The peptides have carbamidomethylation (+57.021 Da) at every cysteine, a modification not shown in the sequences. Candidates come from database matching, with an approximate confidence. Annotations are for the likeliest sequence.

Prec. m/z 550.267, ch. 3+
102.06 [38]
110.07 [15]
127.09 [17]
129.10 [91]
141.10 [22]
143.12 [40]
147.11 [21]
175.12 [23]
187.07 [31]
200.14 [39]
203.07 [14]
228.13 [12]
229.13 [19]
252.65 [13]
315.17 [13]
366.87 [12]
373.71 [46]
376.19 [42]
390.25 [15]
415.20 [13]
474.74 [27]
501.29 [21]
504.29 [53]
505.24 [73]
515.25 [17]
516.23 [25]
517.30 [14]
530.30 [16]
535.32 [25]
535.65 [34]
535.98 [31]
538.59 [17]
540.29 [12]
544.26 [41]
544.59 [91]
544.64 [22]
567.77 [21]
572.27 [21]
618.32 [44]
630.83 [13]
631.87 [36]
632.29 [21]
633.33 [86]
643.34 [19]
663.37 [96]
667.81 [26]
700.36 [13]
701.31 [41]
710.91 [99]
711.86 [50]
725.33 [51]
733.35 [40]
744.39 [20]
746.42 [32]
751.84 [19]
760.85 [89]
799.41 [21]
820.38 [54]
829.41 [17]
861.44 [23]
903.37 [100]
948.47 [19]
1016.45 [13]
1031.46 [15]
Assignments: 903.37 is b9; 129.10 is y1-H2O; 544.59 is parent-NH3³⁺; 760.85 is y14²⁺; 633.33 is y5; 504.29 is y4; 725.33 is y13²⁺; 373.71 is y6²⁺; 544.26 is parent-H2O³⁺; 701.31 is b7; 200.14 is b2; 102.06 is immonium E; 746.42 is y6; 187.07 is int AD; 474.74 is y8²⁺; 667.81 is y12²⁺; 861.44 is y7; 632.29 is y11²⁺; 147.11 is y1; 572.27 is b6; 567.77 is y10²⁺; 948.47 is y8; 751.84 is b14²⁺; 515.25 is b5; 390.25 is y3; 203.07 is int SD; 1016.45 is b10; 252.65 is y4²⁺; 315.17 is b3
Top hit: KADAEGESDLENSRK, probability 0.99
Chemical formula: C65H109N21O29 | Monoisotopic mass: 1647.7700 Da | Intensity explained: 52% | Bonds covered: 13 of 14 | Protein match: Talin-1 (TLN1, Q9Y490) | Measured neutral mass: 1647.779 Da

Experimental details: organism=Homo sapiens. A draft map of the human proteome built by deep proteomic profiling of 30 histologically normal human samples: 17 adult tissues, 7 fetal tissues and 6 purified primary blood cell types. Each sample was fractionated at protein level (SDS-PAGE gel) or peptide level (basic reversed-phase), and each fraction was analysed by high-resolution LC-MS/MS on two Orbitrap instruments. Experimental condition: clinical group: histologically normal; time: adult; material: lung; extract: basic reversed-phase peptide fractionation; method: basic reversed-phase fractionation, LTQ Orbitrap Velos; fraction: 21. Fragmented by HCD.